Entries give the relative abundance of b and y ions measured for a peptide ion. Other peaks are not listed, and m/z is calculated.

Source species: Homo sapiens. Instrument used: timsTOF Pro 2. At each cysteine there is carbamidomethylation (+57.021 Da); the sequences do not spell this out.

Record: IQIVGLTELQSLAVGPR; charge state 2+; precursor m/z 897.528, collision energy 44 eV
272.172   49 <y2+>
329.193   55 <y3+>
355.234   65 <b3+>
428.262   74 <y4+>
454.302   22 <b4+>
499.299   19 <y5+>
511.324   43 <b5+>
612.383   91 <y6+>
624.408   66 <b6+>
699.415   36 <y7+>
827.473   13 <y8+>
940.557   100 <y9+>
1069.600   66 <y10+>
1095.641   84 <b10+>
1170.648   14 <y11+>
1283.732   16 <y12+>
1295.757   36 <b12+>
1340.753   48 <y13+>
1439.822   60 <y14+>
1552.906   18 <y15+>

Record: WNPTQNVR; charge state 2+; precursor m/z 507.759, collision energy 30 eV
301.130   11 <b2+>
388.230   35 <y3+>
516.289   30 <y4+>
617.337   29 <y5+>
714.389   100 <y6+>
828.432   20 <y7+>

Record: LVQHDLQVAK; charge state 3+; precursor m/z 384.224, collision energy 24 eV
218.150   29 <y2+>
317.218   53 <y3+>
405.727   100 <y7++>
558.361   13 <y5+>
593.304   13 <b5+>
673.388   79 <y6+>
706.388   48 <b6+>
810.447   36 <y7+>
834.447   27 <b7+>